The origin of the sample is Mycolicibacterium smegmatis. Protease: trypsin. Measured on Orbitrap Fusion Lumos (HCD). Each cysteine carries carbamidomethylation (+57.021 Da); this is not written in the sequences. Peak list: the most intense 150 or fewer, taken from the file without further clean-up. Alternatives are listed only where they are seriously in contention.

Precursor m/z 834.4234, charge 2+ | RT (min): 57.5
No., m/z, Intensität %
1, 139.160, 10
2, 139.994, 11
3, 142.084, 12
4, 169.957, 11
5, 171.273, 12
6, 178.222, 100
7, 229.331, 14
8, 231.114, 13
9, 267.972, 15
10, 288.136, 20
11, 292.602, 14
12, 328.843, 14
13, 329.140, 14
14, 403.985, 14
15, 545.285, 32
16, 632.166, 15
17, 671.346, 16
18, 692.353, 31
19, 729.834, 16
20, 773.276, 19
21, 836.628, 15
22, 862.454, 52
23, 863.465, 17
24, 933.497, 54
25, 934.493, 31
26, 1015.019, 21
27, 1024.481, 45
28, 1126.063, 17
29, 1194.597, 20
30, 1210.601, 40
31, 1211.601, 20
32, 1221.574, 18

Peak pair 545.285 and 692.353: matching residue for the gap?
The gap amounts to 147.068; the matching residue is phenylalanine (F) at residue mass 147.068.

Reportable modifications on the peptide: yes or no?
No.

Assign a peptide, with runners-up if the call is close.
1) MVGAVNYAAVFPLCR | confident

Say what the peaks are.
b2 = 231.114 | b3 = 288.136 | y4 = 545.285 | y5 = 692.353 | y7 = 862.454 | y8 = 933.497 | y8 M+1 = 934.493 | y10 = 1210.601 | y10 M+1 = 1211.601